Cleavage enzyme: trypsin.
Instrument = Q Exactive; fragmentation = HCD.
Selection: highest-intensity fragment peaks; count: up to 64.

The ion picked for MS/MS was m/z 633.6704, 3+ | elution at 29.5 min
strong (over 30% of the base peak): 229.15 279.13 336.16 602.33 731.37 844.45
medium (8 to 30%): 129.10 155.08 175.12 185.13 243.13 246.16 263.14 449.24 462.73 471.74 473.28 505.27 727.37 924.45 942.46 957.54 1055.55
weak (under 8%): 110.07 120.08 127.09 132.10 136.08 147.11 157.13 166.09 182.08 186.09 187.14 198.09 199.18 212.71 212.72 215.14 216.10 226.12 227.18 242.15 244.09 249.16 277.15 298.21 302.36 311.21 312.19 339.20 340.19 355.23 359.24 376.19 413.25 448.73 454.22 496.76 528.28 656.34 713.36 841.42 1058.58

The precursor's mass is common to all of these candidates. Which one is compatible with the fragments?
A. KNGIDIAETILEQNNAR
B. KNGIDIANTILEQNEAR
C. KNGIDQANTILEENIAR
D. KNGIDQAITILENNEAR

C

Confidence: 99%
Assigned peaks: {"844.45": "y7", "731.37": "y6", "602.33": "y5", "942.46": "b9", "473.28": "y4", "924.45": "b9-H2O", "957.54": "y8", "462.73": "b9-H2O(2+)", "175.12": "y1", "471.74": "b9(2+)", "246.16": "y2", "185.13": "int(IA)", "243.13": "int(LE)", "727.37": "b7", "1055.55": "b10", "215.14": "int(TI)", "656.34": "b6", "841.42": "b8", "528.28": "b5", "187.14": "int(TI-CO)", "216.10": "int(NT)", "157.13": "int(IA-CO)", "199.18": "int(IL-CO)", "244.09": "int(DQ)", "713.36": "y6-H2O", "198.09": "int(NT-H2O)", "226.12": "b2-NH3", "359.24": "y3", "227.18": "int(IL)", "413.25": "b4", "1058.58": "y9", "186.09": "int(AN)"}